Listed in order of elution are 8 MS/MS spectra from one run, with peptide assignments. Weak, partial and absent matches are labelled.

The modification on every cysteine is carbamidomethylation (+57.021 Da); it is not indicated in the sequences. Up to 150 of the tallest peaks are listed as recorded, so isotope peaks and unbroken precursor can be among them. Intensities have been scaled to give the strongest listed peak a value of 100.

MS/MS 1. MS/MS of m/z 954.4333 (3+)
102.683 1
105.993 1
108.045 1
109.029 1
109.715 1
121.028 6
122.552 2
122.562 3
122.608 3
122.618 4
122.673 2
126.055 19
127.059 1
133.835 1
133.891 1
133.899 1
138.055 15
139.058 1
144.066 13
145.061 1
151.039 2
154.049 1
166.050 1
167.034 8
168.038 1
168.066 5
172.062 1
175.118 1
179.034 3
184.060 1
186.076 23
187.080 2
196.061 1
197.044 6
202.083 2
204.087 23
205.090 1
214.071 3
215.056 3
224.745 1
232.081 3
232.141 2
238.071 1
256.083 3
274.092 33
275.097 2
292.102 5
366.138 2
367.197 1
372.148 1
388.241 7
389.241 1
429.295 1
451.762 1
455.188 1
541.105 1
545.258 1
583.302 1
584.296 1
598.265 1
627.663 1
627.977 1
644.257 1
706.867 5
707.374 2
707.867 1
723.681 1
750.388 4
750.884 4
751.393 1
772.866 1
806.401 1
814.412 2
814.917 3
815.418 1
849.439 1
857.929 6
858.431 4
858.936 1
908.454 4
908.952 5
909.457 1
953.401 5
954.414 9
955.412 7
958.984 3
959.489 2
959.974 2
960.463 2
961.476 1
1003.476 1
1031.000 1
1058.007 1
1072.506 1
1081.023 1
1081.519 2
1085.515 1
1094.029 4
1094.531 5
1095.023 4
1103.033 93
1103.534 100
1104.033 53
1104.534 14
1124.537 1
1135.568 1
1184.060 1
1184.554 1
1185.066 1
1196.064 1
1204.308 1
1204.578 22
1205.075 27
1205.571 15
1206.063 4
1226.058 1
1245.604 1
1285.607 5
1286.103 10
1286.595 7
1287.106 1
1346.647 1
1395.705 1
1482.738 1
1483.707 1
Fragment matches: 138.055 [oxonium HexNAc fragment]; 139.058 [oxonium HexNAc fragment iso1]; 144.066 [oxonium HexNAc fragment]; 145.061 [internal GS]; 168.066 [oxonium HexNAc-2H2O]; 186.076 [oxonium HexNAc-H2O]; 187.080 [oxonium HexNAc-H2O iso1]; 202.083 [b3]; 204.087 [oxonium HexNAc]; 205.090 [oxonium HexNAc iso1]; 232.141 [y2]; 274.092 [oxonium NeuAc-H2O]; 275.097 [oxonium NeuAc-H2O iso1]; 292.102 [oxonium NeuAc]; 366.138 [oxonium HexHexNAc]; 388.241 [y3]; 389.241 [y3 iso1]; 545.258 [y9^2]; 583.302 [y5-NH3]; 706.867 [y12^2]; 707.374 [y12^2 iso1]; 750.388 [y13^2]; 750.884 [y13^2 iso1]; 814.412 [y14^2]; 814.917 [y14^2 iso1]; 815.418 [y14^2 iso2]; 857.929 [y15^2]; 858.431 [y15^2 iso1]; 858.936 [y15^2 iso2]; 908.454 [y16^2]; 908.952 [y16^2 iso1]; 909.457 [y16^2 iso2]; 958.984 [y17^2]; 959.489 [y17^2 iso1]; 960.463 [y8]; 1031.000 [y19^2]; 1103.033 [Y0^2]; 1103.534 [Y0^2 iso1]; 1104.033 [Y0^2 iso2]; 1104.534 [Y0^2 iso3]; 1204.578 [Y1^2]; 1205.075 [Y1^2 iso1]; 1205.571 [Y1^2 iso2]; 1206.063 [Y1^2 iso3]
Sequences that fit:
1. SGGSTTSQSPLLETCVPDRGR, carrying O-linked sugar of composition HexNAc1Hex1NeuAc1 (+656.228 Da) at an undetermined site, 0.90

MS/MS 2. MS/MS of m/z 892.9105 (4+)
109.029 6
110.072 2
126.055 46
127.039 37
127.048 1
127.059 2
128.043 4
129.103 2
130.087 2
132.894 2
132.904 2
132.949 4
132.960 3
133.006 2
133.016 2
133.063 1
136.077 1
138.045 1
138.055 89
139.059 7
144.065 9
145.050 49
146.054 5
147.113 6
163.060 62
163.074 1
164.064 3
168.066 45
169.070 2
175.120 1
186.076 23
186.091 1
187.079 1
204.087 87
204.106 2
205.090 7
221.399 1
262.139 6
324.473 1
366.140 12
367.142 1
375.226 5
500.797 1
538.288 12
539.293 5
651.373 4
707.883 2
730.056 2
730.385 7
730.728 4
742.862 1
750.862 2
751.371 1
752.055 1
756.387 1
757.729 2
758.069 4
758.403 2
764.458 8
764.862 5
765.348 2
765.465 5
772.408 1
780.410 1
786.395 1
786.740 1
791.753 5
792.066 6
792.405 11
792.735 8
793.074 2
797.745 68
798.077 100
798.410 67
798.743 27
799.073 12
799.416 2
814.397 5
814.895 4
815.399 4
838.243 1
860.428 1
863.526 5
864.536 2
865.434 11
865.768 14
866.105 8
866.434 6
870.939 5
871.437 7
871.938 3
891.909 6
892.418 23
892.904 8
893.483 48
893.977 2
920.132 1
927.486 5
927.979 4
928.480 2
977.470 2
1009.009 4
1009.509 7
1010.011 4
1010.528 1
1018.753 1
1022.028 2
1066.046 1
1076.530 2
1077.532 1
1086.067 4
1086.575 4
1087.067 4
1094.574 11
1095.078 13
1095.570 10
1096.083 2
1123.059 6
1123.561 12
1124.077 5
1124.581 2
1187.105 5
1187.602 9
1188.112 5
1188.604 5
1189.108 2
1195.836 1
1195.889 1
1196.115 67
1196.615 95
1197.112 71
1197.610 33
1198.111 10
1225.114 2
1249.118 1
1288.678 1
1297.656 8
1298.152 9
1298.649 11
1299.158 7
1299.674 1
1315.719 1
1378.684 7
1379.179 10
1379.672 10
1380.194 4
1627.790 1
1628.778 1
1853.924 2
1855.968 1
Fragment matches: 110.072 [imm H]; 129.103 [y1-H2O]; 130.087 [y1-NH3]; 136.077 [imm Y]; 138.055 [oxonium HexNAc fragment]; 139.059 [oxonium HexNAc fragment iso1]; 144.065 [oxonium HexNAc fragment]; 147.113 [y1]; 168.066 [oxonium HexNAc-2H2O]; 169.070 [oxonium HexNAc-2H2O iso1]; 186.076 [oxonium HexNAc-H2O]; 187.079 [oxonium HexNAc-H2O iso1]; 204.087 [oxonium HexNAc]; 205.090 [oxonium HexNAc iso1]; 262.139 [y2]; 366.140 [oxonium HexHexNAc]; 367.142 [oxonium HexHexNAc iso1]; 375.226 [y3]; 500.797 [y8^2]; 538.288 [y4]; 539.293 [y4 iso1]; 651.373 [y5]; 707.883 [y12^2]; 730.056 [Y0^3]; 730.385 [Y0^3 iso1]; 764.458 [y6]; 765.465 [y6 iso1]; 772.408 [y13^2]; 797.745 [Y1^3]; 798.077 [Y1^3 iso1]; 798.410 [Y1^3 iso2]; 798.743 [Y1^3 iso3]; 863.526 [y7]; 864.536 [y7 iso1]; 865.434 [Y2^3]; 865.768 [Y2^3 iso1]; 866.105 [Y2^3 iso2]; 866.434 [Y2^3 iso3]; 1094.574 [Y0^2]; 1095.078 [Y0^2 iso1]; 1095.570 [Y0^2 iso2]; 1196.115 [Y1^2]; 1196.615 [Y1^2 iso1]; 1197.112 [Y1^2 iso2]; 1197.610 [Y1^2 iso3]; 1297.656 [Y2^2]; 1298.152 [Y2^2 iso1]; 1298.649 [Y2^2 iso2]; 1299.158 [Y2^2 iso3]; 1315.719 [y11]; 1378.684 [Y3^2]; 1379.179 [Y3^2 iso1]; 1379.672 [Y3^2 iso2]
Sequences that fit:
1. SN(+1378.48)VSRTEVSNNHVLIYLDK picked at isotope +2, 0.90
Backbone bonds with an ion: 11 of 18

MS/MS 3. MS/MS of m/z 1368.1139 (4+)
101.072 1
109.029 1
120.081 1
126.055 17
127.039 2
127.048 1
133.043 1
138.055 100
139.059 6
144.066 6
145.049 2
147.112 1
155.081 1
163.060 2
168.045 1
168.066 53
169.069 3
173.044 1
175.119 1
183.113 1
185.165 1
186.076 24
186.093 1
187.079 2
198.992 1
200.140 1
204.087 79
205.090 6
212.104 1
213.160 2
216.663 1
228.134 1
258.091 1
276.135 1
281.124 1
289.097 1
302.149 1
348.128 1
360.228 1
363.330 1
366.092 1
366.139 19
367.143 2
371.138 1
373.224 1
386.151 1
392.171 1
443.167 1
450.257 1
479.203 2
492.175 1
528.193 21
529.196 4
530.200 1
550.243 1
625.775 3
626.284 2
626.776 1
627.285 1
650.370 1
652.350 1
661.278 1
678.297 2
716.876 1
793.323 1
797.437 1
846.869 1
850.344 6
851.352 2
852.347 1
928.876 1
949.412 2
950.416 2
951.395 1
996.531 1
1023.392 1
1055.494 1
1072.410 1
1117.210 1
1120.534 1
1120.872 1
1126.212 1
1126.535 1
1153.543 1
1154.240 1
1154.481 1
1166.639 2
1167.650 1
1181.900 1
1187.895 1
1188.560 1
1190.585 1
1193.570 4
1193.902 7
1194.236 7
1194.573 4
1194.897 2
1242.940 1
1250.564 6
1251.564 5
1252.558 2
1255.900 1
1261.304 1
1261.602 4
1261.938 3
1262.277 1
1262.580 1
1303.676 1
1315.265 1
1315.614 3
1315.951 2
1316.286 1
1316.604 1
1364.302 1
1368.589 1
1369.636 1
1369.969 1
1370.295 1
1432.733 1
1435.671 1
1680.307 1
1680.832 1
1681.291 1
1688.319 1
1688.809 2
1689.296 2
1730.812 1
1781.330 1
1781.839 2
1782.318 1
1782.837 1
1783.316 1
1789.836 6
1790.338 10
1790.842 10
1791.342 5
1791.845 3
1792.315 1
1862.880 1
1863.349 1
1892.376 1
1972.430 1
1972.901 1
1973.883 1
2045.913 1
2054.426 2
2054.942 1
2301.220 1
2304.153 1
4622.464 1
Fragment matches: no ion series assigned
Sequences that fit: unidentified

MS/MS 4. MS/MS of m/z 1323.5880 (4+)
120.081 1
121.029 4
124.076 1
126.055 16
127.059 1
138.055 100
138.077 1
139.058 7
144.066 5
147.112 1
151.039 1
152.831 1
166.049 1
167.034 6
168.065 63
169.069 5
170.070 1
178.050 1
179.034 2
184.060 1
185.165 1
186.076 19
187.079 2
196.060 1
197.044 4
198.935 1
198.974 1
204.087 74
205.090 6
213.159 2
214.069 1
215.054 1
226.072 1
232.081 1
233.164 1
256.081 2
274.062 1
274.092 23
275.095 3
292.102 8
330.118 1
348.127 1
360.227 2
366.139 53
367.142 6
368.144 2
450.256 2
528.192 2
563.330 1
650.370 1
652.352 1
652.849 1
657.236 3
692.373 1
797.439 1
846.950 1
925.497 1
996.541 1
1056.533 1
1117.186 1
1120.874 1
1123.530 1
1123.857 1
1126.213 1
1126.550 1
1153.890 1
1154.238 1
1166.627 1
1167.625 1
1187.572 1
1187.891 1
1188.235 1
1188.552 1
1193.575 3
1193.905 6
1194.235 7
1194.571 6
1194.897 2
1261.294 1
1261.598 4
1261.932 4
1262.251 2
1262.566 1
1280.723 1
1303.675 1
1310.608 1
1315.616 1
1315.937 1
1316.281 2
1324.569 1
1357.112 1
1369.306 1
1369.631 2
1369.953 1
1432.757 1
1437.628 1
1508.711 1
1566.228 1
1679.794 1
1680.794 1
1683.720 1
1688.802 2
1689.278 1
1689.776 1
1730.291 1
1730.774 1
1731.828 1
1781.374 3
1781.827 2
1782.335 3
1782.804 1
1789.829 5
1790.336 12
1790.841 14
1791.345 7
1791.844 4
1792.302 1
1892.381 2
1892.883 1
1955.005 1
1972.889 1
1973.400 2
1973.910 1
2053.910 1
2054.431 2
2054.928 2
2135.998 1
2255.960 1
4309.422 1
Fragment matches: no ion series assigned
Sequences that fit: not identified

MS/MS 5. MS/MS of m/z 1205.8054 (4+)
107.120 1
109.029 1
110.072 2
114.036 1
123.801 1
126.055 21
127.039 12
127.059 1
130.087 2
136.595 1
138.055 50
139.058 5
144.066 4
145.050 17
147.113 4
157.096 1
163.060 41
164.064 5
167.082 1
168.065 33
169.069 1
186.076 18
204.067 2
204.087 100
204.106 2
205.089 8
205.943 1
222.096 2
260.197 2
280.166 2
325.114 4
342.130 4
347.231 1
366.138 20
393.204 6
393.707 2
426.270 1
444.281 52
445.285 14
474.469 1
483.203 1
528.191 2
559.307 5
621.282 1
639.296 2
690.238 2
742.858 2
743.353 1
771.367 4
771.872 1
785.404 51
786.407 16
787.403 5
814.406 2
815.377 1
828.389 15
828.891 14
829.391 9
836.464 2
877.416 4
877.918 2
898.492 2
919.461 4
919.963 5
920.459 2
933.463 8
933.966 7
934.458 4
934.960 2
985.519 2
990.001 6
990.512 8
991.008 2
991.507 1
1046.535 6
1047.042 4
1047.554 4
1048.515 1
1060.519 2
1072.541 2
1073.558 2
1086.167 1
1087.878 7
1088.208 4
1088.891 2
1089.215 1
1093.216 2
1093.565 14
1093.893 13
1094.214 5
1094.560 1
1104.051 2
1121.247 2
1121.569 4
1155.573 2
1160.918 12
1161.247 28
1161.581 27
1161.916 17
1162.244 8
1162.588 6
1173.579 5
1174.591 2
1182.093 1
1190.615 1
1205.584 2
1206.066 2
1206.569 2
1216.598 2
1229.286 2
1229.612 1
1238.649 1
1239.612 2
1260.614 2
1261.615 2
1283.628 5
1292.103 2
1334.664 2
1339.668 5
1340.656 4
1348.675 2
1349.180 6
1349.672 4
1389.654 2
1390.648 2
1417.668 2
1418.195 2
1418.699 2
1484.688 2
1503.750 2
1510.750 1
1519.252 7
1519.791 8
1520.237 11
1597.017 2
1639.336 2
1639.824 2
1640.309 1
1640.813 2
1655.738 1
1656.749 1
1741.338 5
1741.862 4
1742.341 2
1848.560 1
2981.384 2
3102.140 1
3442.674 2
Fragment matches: 110.072 [imm H]; 130.087 [y1-NH3]; 138.055 [oxonium HexNAc fragment]; 139.058 [oxonium HexNAc fragment iso1]; 144.066 [oxonium HexNAc fragment]; 147.113 [y1]; 168.065 [oxonium HexNAc-2H2O]; 169.069 [oxonium HexNAc-2H2O iso1]; 186.076 [oxonium HexNAc-H2O]; 204.087 [oxonium HexNAc]; 205.089 [oxonium HexNAc iso1]; 260.197 [y2]; 342.130 [internal PED]; 347.231 [y3]; 366.138 [oxonium HexHexNAc]; 393.204 [y7^2]; 393.707 [y7^2 iso1]; 426.270 [y4-H2O]; 444.281 [y4]; 445.285 [y4 iso1]; 528.191 [oxonium Hex2HexNAc]; 559.307 [y5]; 639.296 [internal PEDPSI]; 742.858 [b13^2]; 743.353 [b13^2 iso1]; 771.367 [b14^2]; 771.872 [b14^2 iso1]; 785.404 [y7]; 786.407 [y7 iso1]; 787.403 [y7 iso2]; 828.389 [b15^2]; 828.891 [b15^2 iso1]; 829.391 [b15^2 iso2]; 898.492 [y8]; 933.463 [b17^2]; 933.966 [b17^2 iso1]; 985.519 [y9]; 990.001 [b18^2]; 1046.535 [b19^2]; 1047.042 [b19^2 iso1]; 1060.519 [b9]; 1072.541 [y10]; 1093.216 [Y0^3]; 1155.573 [b10-H2O]; 1160.918 [Y1^3]; 1161.247 [Y1^3 iso1]; 1161.581 [Y1^3 iso2]; 1161.916 [Y1^3 iso3]; 1173.579 [b10]; 1174.591 [b10 iso1]; 1182.093 [b22-NH3^2]; 1190.615 [b22^2]; 1238.649 [b23-NH3^2]; 1260.614 [b11]; 1261.615 [b11 iso1]; 1484.688 [b13]; 1639.336 [Y0^2]; 1639.824 [Y0^2 iso1]
Sequences that fit:
1. IEFDERGNVISSHGNPILLN(+1540.53)SSIPEDPSIK picked at isotope +2, 0.90
Backbone bonds with an ion: 18 of 29

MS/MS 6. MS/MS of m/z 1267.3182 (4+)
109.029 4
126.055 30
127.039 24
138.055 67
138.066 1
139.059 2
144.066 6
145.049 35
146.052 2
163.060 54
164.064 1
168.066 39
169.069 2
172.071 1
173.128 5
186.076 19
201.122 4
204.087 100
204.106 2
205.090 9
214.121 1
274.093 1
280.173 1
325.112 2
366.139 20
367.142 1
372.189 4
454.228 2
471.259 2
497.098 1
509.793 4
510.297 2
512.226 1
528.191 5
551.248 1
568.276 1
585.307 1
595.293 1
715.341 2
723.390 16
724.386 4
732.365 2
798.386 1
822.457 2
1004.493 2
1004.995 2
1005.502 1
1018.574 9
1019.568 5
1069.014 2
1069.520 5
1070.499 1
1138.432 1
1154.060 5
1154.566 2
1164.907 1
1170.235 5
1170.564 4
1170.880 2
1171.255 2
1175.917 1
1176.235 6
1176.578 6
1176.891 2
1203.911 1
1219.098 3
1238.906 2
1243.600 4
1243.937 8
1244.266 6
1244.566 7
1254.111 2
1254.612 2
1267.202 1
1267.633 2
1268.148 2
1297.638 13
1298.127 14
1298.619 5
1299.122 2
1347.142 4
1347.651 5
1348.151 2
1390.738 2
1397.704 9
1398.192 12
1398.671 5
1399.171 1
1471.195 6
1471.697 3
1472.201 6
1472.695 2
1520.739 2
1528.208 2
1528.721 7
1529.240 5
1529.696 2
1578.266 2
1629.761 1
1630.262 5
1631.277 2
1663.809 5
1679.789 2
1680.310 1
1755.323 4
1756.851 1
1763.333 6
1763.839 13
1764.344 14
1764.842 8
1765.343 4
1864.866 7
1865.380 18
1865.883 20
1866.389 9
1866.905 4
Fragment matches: 138.055 [oxonium HexNAc fragment]; 139.059 [oxonium HexNAc fragment iso1]; 144.066 [oxonium HexNAc fragment]; 168.066 [oxonium HexNAc-2H2O]; 169.069 [oxonium HexNAc-2H2O iso1]; 172.071 [internal GN]; 173.128 [a2]; 186.076 [oxonium HexNAc-H2O]; 201.122 [b2]; 204.087 [oxonium HexNAc]; 205.090 [oxonium HexNAc iso1]; 366.139 [oxonium HexHexNAc]; 367.142 [oxonium HexHexNAc iso1]; 372.189 [b4]; 454.228 [b5-NH3]; 471.259 [b5]; 509.793 [y9^2]; 510.297 [y9^2 iso1]; 528.191 [oxonium Hex2HexNAc]; 568.276 [b6-NH3]; 585.307 [b6]; 715.341 [b7-NH3]; 723.390 [y6]; 732.365 [b7]; 822.457 [y7]; 1004.493 [y18^2]; 1004.995 [y18^2 iso1]; 1005.502 [y18^2 iso2]; 1018.574 [y9]; 1019.568 [y9 iso1]; 1069.014 [y19^2]; 1069.520 [y19^2 iso1]; 1154.060 [y21^2]; 1154.566 [y21^2 iso1]; 1175.917 [Y0^3]; 1243.600 [Y1^3]; 1243.937 [Y1^3 iso1]; 1244.266 [Y1^3 iso2]; 1254.111 [y23^2]; 1254.612 [y23^2 iso1]; 1297.638 [y24^2]; 1347.142 [y25^2]; 1347.651 [y25^2 iso1]; 1348.151 [y25^2 iso2]; 1390.738 [y13]; 1397.704 [y26^2]; 1471.195 [y27^2]; 1471.697 [y27^2 iso1]; 1472.201 [y27^2 iso2]; 1472.695 [y27^2 iso3]; 1763.333 [Y0^2]; 1763.839 [Y0^2 iso1]; 1764.344 [Y0^2 iso2]; 1764.842 [Y0^2 iso3]
Sequences that fit:
1. SLGNVN(+1540.53)FTVSAEAVESQELCGSEVPVVPEHGRK, 0.90
Backbone bonds with an ion: 15 of 32

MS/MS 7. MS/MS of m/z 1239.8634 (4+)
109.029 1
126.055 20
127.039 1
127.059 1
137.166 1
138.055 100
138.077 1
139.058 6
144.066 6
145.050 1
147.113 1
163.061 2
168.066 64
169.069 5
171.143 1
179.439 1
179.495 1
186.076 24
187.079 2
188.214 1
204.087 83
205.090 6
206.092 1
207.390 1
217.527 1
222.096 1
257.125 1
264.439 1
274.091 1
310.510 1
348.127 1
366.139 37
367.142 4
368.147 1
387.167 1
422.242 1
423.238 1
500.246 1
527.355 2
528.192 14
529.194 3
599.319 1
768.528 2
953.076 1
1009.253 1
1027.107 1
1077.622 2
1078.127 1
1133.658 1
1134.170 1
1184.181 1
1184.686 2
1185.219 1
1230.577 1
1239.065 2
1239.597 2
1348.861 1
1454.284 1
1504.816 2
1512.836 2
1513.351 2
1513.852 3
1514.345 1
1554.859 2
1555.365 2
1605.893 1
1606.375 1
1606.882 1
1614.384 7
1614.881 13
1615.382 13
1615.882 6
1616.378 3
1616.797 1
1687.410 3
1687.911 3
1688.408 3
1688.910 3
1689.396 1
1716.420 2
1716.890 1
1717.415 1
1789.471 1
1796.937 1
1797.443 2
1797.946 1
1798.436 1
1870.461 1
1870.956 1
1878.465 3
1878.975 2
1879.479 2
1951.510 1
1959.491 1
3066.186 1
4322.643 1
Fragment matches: no ion series assigned
Sequences that fit: no confident match

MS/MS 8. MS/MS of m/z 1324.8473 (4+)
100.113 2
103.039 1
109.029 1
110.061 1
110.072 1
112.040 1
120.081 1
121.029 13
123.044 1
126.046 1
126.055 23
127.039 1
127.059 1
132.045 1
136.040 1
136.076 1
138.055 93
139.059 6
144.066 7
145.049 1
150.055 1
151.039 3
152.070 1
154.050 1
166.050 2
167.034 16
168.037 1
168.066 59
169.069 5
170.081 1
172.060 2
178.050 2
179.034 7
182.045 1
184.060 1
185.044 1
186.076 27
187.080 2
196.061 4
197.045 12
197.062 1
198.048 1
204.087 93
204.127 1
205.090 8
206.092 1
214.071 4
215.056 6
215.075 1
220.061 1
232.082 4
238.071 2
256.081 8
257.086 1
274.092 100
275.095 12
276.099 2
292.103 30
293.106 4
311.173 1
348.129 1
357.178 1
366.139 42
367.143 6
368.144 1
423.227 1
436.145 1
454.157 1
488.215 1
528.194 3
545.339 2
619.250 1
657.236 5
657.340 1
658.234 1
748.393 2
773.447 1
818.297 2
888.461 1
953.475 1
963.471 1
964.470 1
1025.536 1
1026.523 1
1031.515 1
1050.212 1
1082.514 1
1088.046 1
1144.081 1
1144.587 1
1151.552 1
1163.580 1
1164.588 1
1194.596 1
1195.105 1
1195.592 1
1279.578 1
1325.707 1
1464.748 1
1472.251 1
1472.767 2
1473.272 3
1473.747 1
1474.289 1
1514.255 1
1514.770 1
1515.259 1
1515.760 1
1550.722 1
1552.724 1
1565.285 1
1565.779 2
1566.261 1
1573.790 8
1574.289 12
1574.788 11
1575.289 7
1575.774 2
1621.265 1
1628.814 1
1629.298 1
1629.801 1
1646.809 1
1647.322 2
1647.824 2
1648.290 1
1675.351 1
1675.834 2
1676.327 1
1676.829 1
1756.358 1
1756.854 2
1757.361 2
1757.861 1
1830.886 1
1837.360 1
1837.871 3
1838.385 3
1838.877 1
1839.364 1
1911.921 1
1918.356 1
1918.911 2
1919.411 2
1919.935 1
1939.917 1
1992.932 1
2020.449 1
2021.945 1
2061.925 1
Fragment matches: no ion series assigned
Sequences that fit: not identified

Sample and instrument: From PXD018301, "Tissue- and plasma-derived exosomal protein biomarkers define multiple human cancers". Species listed for the study: Homo sapiens and Mus musculus. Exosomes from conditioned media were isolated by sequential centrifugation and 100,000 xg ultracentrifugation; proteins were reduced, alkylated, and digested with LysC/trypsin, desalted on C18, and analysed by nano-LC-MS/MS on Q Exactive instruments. The sample: material: exosomes from cell culture supernatant; extract: sequential ultracentrifugation, tryptic digest. Peptides were generated by digestion with trypsin. Fragmentation mode: HCD.